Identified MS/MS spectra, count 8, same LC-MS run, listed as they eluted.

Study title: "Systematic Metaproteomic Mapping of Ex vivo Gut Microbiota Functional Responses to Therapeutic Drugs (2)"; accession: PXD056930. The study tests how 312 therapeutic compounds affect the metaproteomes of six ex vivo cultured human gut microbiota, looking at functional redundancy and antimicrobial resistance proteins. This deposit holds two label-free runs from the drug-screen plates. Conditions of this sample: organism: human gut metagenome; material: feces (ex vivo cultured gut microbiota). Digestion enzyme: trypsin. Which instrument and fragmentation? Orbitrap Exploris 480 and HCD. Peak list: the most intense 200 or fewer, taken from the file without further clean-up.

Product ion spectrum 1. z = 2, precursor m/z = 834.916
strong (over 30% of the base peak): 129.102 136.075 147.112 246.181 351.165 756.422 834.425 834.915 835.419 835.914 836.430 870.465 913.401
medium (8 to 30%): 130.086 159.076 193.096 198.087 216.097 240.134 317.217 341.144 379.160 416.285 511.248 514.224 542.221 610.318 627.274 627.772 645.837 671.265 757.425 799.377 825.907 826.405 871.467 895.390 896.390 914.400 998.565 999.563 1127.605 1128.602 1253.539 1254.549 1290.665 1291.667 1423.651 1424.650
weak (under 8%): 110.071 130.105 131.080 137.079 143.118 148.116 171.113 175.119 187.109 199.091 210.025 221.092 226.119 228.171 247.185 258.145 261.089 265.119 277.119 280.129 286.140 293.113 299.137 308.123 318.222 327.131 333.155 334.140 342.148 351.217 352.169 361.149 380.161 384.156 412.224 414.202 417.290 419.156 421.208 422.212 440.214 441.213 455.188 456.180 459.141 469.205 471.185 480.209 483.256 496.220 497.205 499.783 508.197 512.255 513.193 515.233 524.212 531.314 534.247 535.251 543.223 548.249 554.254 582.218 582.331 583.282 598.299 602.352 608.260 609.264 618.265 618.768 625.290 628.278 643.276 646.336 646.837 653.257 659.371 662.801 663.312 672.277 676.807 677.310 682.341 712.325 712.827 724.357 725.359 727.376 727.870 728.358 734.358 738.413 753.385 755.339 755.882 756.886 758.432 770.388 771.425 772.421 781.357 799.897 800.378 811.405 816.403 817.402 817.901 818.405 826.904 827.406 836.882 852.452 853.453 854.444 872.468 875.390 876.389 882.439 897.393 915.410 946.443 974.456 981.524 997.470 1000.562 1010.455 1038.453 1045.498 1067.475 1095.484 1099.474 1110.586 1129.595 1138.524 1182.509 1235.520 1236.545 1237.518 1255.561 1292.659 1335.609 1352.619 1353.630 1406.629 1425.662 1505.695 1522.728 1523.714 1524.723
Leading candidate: ASGYYEKNPGADVAVK (0.99)
PTMs: none
Neutral mass: 1667.817 Da
Fragment assignments:
- 129.10: y1-H2O
- 130.09: y1-NH3
- 130.11: y1-H2O M+1
- 131.08: a2
- 136.08: imm(Y)
- 137.08: imm(Y) M+1
- 143.12: internal VA-CO
- 147.11: y1
- 148.12: y1 M+1
- 159.08: b2
- 171.11: internal VA
- 193.10: internal GY-CO
- 198.09: b3-H2O
- 199.09: b3-H2O M+1
- 216.10: b3
- 221.09: internal GY
- 226.12: internal PGA
- 228.17: y2-H2O
- 240.13: internal EK-H2O
- 246.18: y2
- 247.19: y2 M+1
- 258.15: internal EK
- 265.12: internal YE-CO
- 286.14: internal ADV
- 293.11: internal YE
- 299.14: internal YY-CO
- 308.12: internal SGY
- 317.22: y3
- 318.22: y3 M+1
- 327.13: internal YY
- 341.14: internal PGAD
- 342.15: internal PGAD M+1
- 351.17: a4
- 352.17: a4 M+1
- 361.15: b4-H2O
- 379.16: b4
- 380.16: b4 M+1
- 384.16: internal GYY
- 416.29: y4
- 417.29: y4 M+1
- 421.21: internal YEK
- 422.21: internal YEK M+1
- 440.21: internal PGADV
- 441.21: internal PGADV M+1
- 471.19: internal SGYY
- 499.78: y10++
- 511.25: internal PGADVA
- 512.26: internal PGADVA M+1
- 513.19: internal GYYE
- 524.21: b5-H2O
- 531.31: y5
- 534.25: b10++
- 535.25: internal YEKN
- 542.22: b5
- 543.22: b5 M+1
- 602.35: y6
- 618.27: b12-H2O++
- 618.77: b12-H2O++ M+1
- 627.27: b12++
- 627.77: b12++ M+1
- 628.28: b12++ M+2
- 645.84: y12++
- 646.34: y12++ M+1
- 646.84: y12++ M+2
- 653.26: b6-H2O
- 659.37: y7
- 671.27: b6
- 676.81: b13++
- 677.31: b13++ M+1
- 712.33: b14++
- 712.83: b14++ M+1
- 727.38: y13++
- 738.41: y8-H2O
- 755.88: y14++
- 756.42: y8
- 757.43: y8 M+1
- 758.43: y8 M+2
- 781.36: b7-H2O
- 825.91: precursor-H2O++
- 826.41: precursor-NH3++
- 826.90: precursor-NH3++ M+1
- 827.41: precursor-NH3++ M+2
- 834.92: precursor++
- 835.42: precursor++ M+1
- 835.91: precursor++ M+2
- 852.45: y9-H2O
- 870.47: y9
- 871.47: y9 M+1
- 872.47: y9 M+2
- 895.39: b8-H2O
- 913.40: b8
- 914.40: b8 M+1
- 915.41: b8 M+2
- 981.52: y10-NH3
- 998.57: y10
- 999.56: y10 M+1
- 1000.56: y10 M+2
- 1010.46: b9
- 1067.48: b10
- 1110.59: y11-NH3
- 1127.61: y11
- 1128.60: y11 M+1
- 1129.60: y11 M+2
- 1138.52: b11
- 1235.52: b12-H2O
- 1253.54: b12
- 1254.55: b12 M+1
- 1255.56: b12 M+2
- 1290.67: y12
- 1291.67: y12 M+1
- 1292.66: y12 M+2
- 1352.62: b13
- 1353.63: b13 M+1
- 1406.63: b14-NH3
- 1423.65: b14
- 1424.65: b14 M+1
- 1425.66: b14 M+2
- 1505.70: b15-NH3
- 1522.73: b15

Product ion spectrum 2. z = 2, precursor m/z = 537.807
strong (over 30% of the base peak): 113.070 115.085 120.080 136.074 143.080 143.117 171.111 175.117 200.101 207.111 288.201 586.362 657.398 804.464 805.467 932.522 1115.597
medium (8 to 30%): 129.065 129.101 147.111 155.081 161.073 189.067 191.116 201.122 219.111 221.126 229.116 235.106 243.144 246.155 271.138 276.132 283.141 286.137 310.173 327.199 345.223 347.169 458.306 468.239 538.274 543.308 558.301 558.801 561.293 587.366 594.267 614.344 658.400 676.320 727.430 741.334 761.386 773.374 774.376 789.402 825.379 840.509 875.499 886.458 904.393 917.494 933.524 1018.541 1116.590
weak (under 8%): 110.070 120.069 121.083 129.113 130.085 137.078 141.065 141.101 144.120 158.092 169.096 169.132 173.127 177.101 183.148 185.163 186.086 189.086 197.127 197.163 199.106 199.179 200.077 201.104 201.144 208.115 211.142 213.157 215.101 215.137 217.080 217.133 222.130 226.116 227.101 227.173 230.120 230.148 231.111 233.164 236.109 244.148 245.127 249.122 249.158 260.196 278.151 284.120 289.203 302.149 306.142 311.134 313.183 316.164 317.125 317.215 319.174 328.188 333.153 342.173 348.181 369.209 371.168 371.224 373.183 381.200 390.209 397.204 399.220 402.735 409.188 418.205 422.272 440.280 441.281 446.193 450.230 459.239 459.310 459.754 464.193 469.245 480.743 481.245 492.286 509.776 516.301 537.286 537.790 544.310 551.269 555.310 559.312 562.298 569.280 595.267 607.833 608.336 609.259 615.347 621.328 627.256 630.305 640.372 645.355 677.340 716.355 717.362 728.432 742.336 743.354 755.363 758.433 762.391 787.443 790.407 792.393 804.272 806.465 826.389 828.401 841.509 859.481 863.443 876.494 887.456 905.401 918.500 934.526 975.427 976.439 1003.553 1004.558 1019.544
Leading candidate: AAGAFAQLVAR (0.99)
PTMs: none
Neutral mass: 1073.599 Da
Fragment assignments:
- 115.09: a2
- 120.08: imm(F)
- 121.08: imm(F) M+1
- 129.11: imm(R)
- 143.08: b2
- 158.09: y1-NH3
- 175.12: y1
- 200.10: b3
- 201.10: b3 M+1
- 243.14: a4
- 244.15: a4 M+1
- 246.16: y2
- 271.14: b4
- 276.13: internal GAF
- 313.18: internal AQL
- 345.22: y3
- 347.17: internal FAQ
- 390.21: a5
- 402.74: y7++
- 418.21: b5
- 458.31: y4
- 459.31: y4 M+1
- 586.36: y5
- 587.37: y5 M+1
- 640.37: y6-NH3
- 657.40: y6
- 658.40: y6 M+1
- 787.44: y7-NH3
- 804.46: y7
- 805.47: y7 M+1
- 806.47: y7 M+2
- 875.50: y8
- 876.49: y8 M+1
- 932.52: y9
- 933.52: y9 M+1
- 934.53: y9 M+2
- 1003.55: y10
- 1004.56: y10 M+1
Likely co-fragmented peptide: AVDIVPTKLDGTDLR (3+), giving b2 171.11, b3 286.14, y2 288.20, b4 399.22, y5 561.29, y6 676.32, y7 789.40, y8 917.49, y9 1018.54, y10 1115.60

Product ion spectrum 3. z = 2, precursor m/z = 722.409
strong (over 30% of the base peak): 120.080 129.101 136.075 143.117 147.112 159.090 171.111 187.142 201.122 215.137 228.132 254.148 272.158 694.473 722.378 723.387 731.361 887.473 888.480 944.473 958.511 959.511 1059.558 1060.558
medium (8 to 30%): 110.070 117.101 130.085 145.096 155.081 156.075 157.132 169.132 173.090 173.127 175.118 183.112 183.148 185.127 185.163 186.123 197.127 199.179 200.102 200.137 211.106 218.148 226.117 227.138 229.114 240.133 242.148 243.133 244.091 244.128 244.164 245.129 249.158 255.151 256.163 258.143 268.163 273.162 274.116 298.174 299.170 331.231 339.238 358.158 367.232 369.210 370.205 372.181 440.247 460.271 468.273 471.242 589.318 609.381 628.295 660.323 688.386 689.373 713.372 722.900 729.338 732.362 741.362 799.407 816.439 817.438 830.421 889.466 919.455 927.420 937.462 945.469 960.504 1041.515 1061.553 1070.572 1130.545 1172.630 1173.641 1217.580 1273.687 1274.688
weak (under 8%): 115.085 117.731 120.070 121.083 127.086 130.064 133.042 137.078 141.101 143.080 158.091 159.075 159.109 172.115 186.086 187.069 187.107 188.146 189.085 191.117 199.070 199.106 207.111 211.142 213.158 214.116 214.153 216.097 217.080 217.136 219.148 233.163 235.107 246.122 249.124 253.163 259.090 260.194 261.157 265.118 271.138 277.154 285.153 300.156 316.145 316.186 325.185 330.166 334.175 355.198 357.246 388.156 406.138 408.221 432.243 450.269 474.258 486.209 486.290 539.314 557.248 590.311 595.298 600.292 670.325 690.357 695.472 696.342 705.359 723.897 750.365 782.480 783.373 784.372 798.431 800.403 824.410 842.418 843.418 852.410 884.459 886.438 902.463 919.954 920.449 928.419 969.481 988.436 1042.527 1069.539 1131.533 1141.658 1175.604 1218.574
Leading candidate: VATLTAAQVEEIAK (0.99)
PTMs: none
Neutral mass: 1442.803 Da
Fragment assignments:
- 129.10: y1-H2O
- 130.09: y1-NH3
- 143.12: a2
- 147.11: y1
- 171.11: b2
- 172.12: b2 M+1
- 200.14: y2-H2O
- 201.12: y2-NH3
- 218.15: y2
- 226.12: internal TAA-H2O
- 244.13: internal TAA
- 244.16: a3
- 254.15: b3-H2O
- 255.15: b3-H2O M+1
- 271.14: internal AAQ
- 272.16: b3
- 273.16: b3 M+1
- 298.17: internal TLT-H2O
- 299.17: internal AQV
- 316.19: internal TLT
- 331.23: y3
- 358.16: internal VEE
- 367.23: b4-H2O
- 370.21: internal AAQV
- 460.27: y4
- 468.27: b5-H2O
- 471.24: y9-NH3++
- 486.29: b5
- 539.31: b6-H2O
- 589.32: y5
- 688.39: y6
- 798.43: y7-H2O
- 799.41: y7-NH3
- 800.40: y7-NH3 M+1
- 816.44: y7
- 817.44: y7 M+1
- 887.47: y8
- 888.48: y8 M+1
- 958.51: y9
- 959.51: y9 M+1
- 1059.56: y10
- 1060.56: y10 M+1
- 1061.55: y10 M+2
- 1172.63: y11
- 1173.64: y11 M+1
- 1273.69: y12
- 1274.69: y12 M+1

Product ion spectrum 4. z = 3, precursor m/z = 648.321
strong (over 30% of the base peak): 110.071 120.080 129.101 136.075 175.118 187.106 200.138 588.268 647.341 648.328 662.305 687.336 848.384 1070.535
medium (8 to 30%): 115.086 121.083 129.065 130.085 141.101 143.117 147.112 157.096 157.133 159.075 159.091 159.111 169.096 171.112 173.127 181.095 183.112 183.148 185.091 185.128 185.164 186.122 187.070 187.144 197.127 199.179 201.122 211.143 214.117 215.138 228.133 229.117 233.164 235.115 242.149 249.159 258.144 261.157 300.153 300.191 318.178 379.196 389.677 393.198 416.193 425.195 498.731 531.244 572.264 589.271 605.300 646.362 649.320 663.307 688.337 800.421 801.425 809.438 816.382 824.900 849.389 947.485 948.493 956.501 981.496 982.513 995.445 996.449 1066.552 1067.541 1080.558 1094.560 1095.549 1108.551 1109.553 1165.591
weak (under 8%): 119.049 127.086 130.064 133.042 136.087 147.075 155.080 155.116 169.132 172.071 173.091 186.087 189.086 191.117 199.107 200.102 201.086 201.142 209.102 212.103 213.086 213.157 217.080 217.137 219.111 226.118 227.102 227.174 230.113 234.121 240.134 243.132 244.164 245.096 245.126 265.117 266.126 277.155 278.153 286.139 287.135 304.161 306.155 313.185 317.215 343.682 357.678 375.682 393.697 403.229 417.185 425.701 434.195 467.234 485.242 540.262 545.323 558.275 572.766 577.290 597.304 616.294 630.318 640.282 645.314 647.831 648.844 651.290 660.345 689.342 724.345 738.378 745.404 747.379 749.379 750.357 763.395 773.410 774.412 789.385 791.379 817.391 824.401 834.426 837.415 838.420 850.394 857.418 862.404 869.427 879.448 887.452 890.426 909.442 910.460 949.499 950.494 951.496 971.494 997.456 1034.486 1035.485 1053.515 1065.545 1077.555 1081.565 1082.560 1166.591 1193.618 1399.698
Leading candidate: M(ox)PGIEPHAFFLVGPSGDR (0.90)
PTMs: oxidation on M1
Neutral mass: 1941.941 Da
Fragment assignments:
- 110.07: imm(H)
- 120.08: imm(F)
- 121.08: imm(F) M+1
- 175.12: y1
- 181.10: b2-CH4SO
- 245.10: b2
- 266.13: y5++
- 300.15: internal GIE
- 306.16: internal PHA
- 389.68: b7++
- 425.20: b8++
- 425.70: b8++ M+1
- 434.20: y4
- 498.73: b9++
- 531.24: y5
- 572.26: b10++
- 572.77: b10++ M+1
- 577.29: b6-CH4SO
- 588.27: y6
- 589.27: y6 M+1
- 687.34: y7
- 688.34: y7 M+1
- 689.34: y7 M+2
- 800.42: y8
- 801.43: y8 M+1
- 947.49: y9
- 948.49: y9 M+1
- 949.50: y9 M+2
- 1094.56: y10
- 1165.59: y11
- 1166.59: y11 M+1
- 1399.70: y13

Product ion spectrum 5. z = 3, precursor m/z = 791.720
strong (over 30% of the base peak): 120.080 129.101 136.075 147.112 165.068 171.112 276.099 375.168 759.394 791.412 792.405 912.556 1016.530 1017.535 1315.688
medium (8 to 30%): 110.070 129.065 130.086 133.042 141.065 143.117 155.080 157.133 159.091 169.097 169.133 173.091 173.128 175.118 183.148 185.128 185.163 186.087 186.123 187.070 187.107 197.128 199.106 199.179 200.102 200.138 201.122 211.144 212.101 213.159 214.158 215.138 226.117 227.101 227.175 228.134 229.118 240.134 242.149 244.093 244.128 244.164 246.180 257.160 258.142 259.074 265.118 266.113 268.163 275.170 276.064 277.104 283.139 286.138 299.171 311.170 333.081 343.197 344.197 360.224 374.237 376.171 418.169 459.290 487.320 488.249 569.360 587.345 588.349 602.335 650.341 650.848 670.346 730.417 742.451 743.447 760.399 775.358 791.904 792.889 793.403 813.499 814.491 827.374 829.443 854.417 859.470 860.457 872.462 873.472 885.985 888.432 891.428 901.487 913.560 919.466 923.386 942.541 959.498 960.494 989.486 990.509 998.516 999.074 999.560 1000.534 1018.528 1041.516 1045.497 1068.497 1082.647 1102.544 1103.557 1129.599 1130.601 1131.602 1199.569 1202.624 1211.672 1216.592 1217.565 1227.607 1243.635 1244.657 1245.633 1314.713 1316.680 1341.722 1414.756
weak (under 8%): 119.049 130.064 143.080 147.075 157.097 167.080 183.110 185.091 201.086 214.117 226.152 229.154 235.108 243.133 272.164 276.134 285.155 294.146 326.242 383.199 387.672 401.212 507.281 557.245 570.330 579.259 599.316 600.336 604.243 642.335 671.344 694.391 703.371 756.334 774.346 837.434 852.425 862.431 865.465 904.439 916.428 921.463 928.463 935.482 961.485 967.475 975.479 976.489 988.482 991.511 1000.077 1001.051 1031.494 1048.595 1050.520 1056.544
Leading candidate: C(cam)DGIASLGAAQLNNEEGWLVQK (0.90)
PTMs: carbamidomethylation on C1
Neutral mass: 2372.138 Da
Fragment assignments:
- 129.10: y1-H2O
- 130.09: y1-NH3
- 133.04: a1
- 147.11: y1
- 159.09: imm(W)
- 244.16: y4++
- 257.16: y2-H2O
- 258.14: y2-NH3
- 275.17: y2
- 276.06: b2
- 333.08: b3
- 374.24: y3
- 487.32: y4
- 604.24: b6
- 730.42: y6
- 756.33: b8-H2O
- 774.35: b8
- 827.37: b9-H2O
- 859.47: y7
- 916.43: b10
- 1102.54: y9
- 1103.56: y9 M+1
- 1199.57: y10-NH3
- 1216.59: y10
Likely co-fragmented peptide: M(ox)QVILLDKVANLGSLGDQVNVK (3+), giving y2 246.18, b2 276.10, y3 360.22, b3 375.17, y4 459.29, b4 488.25, y5 587.35, y7 759.39, b7 829.44, y10 1016.53

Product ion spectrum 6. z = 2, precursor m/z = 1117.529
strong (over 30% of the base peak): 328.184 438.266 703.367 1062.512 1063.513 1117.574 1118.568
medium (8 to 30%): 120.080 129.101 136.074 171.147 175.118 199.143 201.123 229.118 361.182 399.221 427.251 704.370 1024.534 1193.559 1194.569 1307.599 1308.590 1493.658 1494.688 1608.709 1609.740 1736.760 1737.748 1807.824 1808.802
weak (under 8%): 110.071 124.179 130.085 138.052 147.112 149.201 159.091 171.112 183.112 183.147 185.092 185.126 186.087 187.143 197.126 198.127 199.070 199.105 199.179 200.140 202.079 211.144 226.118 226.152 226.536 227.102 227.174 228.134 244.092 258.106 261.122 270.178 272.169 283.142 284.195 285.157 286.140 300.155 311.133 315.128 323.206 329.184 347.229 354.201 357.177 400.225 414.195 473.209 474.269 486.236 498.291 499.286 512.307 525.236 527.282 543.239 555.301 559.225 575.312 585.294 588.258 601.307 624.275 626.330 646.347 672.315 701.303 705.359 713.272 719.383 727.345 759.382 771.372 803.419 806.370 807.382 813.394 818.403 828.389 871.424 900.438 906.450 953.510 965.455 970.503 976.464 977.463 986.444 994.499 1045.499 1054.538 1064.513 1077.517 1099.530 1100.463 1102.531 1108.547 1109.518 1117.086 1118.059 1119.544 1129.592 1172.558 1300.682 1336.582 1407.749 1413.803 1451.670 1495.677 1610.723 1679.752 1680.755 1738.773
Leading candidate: VVEVAGADWNMPFDGATLADR (0.99)
PTMs: none
Neutral mass: 2233.043 Da
Fragment assignments:
- 120.08: imm(F)
- 159.09: imm(W)
- 171.11: internal VA
- 171.15: a2
- 175.12: y1
- 185.13: internal LA
- 199.14: b2
- 201.12: internal VE-CO
- 228.13: internal VAG
- 229.12: internal VE
- 244.09: internal GAD
- 300.16: internal EVA
- 315.13: internal AGAD
- 328.18: b3
- 329.18: b3 M+1
- 357.18: internal EVAG
- 361.18: y3
- 399.22: internal VEVA
- 400.23: internal VEVA M+1
- 427.25: b4
- 474.27: y4
- 498.29: b5
- 555.30: b6
- 575.31: y5
- 646.35: y6
- 703.37: y7
- 704.37: y7 M+1
- 818.40: y8
- 965.46: y9
- 1045.50: y10-NH3
- 1062.51: y10
- 1063.51: y10 M+1
- 1064.51: y10 M+2
- 1108.55: precursor-H2O++
- 1172.56: b11
- 1193.56: y11
- 1194.57: y11 M+1
- 1307.60: y12
- 1493.66: y13
- 1608.71: y14
- 1679.75: y15
- 1680.76: y15 M+1
- 1736.76: y16
- 1807.82: y17

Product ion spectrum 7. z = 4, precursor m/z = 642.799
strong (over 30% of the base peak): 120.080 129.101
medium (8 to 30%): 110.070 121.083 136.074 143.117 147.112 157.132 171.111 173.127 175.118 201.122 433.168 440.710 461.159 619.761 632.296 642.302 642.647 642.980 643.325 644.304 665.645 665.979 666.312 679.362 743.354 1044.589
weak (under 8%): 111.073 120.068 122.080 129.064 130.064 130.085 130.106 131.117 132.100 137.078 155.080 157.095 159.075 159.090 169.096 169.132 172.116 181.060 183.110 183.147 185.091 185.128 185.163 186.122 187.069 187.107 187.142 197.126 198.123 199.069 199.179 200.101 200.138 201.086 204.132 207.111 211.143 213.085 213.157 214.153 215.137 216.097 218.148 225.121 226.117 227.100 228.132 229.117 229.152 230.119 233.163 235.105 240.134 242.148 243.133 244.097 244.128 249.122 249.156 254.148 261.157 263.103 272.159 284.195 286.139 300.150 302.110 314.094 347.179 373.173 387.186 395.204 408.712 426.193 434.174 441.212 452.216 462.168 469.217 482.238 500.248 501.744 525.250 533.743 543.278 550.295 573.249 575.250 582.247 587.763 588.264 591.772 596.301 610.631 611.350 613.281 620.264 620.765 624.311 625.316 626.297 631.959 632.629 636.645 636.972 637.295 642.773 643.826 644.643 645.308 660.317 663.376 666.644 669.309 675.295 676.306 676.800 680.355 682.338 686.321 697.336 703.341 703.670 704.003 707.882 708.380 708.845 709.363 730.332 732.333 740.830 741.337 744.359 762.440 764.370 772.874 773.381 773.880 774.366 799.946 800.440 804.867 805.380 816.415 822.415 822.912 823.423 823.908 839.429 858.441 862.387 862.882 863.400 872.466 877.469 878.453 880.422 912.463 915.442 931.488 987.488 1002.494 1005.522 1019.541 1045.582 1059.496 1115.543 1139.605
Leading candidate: (pyro)-QSDFLTGLDKEIGDADHGLNM(ox)HR (0.99)
PTMs: cyclisation to pyroglutamate on the N-terminus and oxidation on M21
Neutral mass: 2567.167 Da
Fragment assignments:
- 110.07: imm(H)
- 111.07: imm(H) M+1
- 120.08: imm(F)
- 121.08: imm(F) M+1
- 175.12: y1
- 181.06: b2-H2O
- 199.07: b2
- 254.15: internal LTG-H2O
- 272.16: internal LTG
- 286.14: internal GLD
- 300.15: internal EIG
- 314.09: b3
- 387.19: internal TGLD
- 408.71: y7-CH4SO++
- 433.17: a4
- 434.17: a4 M+1
- 440.71: y7++
- 441.21: y7++ M+1
- 461.16: b4
- 501.74: y9-CH4SO++
- 533.74: y9++
- 573.25: y4
- 575.25: y15+++
- 582.25: y10-H2O++
- 587.76: y11-CH4SO++
- 588.26: y11-CH4SO++ M+1
- 619.76: y11++
- 620.26: y11++ M+1
- 620.77: y11++ M+2
- 631.96: y17+++
- 632.30: y17+++ M+1
- 632.63: y17+++ M+2
- 644.30: y12-CH4SO++
- 665.65: y18+++
- 665.98: y18+++ M+1
- 666.31: y18+++ M+2
- 666.64: y18+++ M+3
- 669.31: y5-NH3
- 675.30: b6
- 676.31: y12++
- 686.32: y5
- 703.34: y19+++
- 703.67: y19+++ M+1
- 704.00: y19+++ M+2
- 740.83: y13++
- 741.34: y13++ M+1
- 743.35: y6
- 744.36: y6 M+1
- 772.87: y14-CH4SO++
- 773.38: y14-CH4SO++ M+1
- 773.88: y14-CH4SO++ M+2
- 804.87: y14++
- 816.42: y7-CH4SO
- 862.39: y15++
- 862.88: y15++ M+1
- 880.42: y7
Likely co-fragmented peptide: METTKPSFQDVLEFVR (3+), giving y4 550.30, y5 663.38, y6 762.44, y7 877.47, y8 1005.52

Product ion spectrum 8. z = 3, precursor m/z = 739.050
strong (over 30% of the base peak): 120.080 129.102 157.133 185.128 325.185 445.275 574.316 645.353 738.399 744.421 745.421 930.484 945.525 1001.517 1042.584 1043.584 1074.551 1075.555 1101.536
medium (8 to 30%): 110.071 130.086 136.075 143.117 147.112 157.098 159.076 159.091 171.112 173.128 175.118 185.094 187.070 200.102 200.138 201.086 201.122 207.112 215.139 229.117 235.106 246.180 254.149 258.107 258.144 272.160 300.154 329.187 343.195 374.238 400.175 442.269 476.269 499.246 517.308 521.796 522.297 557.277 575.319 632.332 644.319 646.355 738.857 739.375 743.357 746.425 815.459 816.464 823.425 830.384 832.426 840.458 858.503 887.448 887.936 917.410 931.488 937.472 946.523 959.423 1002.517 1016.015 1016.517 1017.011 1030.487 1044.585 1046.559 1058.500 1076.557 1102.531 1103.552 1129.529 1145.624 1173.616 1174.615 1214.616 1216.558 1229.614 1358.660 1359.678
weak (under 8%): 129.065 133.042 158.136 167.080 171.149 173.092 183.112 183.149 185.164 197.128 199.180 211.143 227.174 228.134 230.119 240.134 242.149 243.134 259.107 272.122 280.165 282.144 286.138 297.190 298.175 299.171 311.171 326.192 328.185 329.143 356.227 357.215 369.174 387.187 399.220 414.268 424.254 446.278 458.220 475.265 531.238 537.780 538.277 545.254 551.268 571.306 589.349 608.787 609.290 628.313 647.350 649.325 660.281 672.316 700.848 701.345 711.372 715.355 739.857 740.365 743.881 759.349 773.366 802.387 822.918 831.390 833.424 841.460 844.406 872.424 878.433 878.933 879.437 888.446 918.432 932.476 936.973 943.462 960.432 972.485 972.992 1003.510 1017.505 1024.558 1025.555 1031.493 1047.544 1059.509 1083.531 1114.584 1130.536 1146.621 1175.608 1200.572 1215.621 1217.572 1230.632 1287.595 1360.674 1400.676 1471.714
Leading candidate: ALSAVESAKEDIADAVAEAQVK (0.99)
PTMs: none
Neutral mass: 2214.128 Da
Fragment assignments:
- 129.10: y1-H2O
- 130.09: y1-NH3
- 143.12: internal AV-CO
- 147.11: y1
- 157.13: a2
- 158.14: a2 M+1
- 159.08: internal SA
- 171.11: internal AV
- 173.09: internal AE-CO
- 173.13: internal LS-CO
- 183.11: internal LS-H2O
- 185.13: b2
- 187.07: internal AD
- 200.10: internal AQ
- 200.14: internal AK
- 201.09: internal AE
- 201.12: internal LS
- 228.13: internal QV
- 229.12: internal VE
- 230.12: internal VE M+1
- 240.13: internal KE-H2O
- 242.15: internal AVA
- 246.18: y2
- 254.15: b3-H2O
- 258.11: internal ADA
- 258.14: internal KE
- 272.12: internal AEA
- 272.16: b3
- 282.14: internal AVE-H2O
- 286.14: internal DAV
- 299.17: internal AQV
- 300.15: internal AVE
- 325.19: b4-H2O
- 326.19: b4-H2O M+1
- 329.14: internal EAQ
- 343.20: b4
- 356.23: y3-H2O
- 357.22: y3-NH3
- 374.24: y3
- 387.19: internal SAVE
- 414.27: a5
- 424.25: b5-H2O
- 442.27: b5
- 445.28: y4
- 446.28: y4 M+1
- 551.27: b11++
- 571.31: b6
- 574.32: y5
- 575.32: y5 M+1
- 645.35: y6
- 646.36: y6 M+1
- 700.85: b14++
- 701.35: b14++ M+1
- 743.88: y14++
- 744.42: y7
- 815.46: y8
- 816.46: y8 M+1
- 822.92: y16++
- 878.43: y17-H2O++
- 878.93: y17-H2O++ M+1
- 879.44: y17-H2O++ M+2
- 887.45: y17++
- 930.48: y9
- 931.49: y9 M+1
- 936.97: y18++
- 937.47: y18++ M+1
- 972.49: y19++
- 972.99: y19++ M+1
- 1001.52: y10
- 1002.52: y10 M+1
- 1016.02: y20++
- 1016.52: y20++ M+1
- 1017.01: y20++ M+2
- 1017.51: y20++ M+3
- 1083.53: b11-H2O
- 1101.54: b11
- 1102.53: b11 M+1
- 1214.62: b12
- 1215.62: b12 M+1
- 1358.66: y13
- 1400.68: b14
- 1471.71: b15
Likely co-fragmented peptide: SFASRPSVLEVPSLLDTQLR (3+), giving y1 175.12, b2 235.11, y4 517.31, y5 632.33, y6 745.42, b8 832.43, y7 858.50, y8 945.53, y9 1042.58, b10 1074.55, b11 1173.62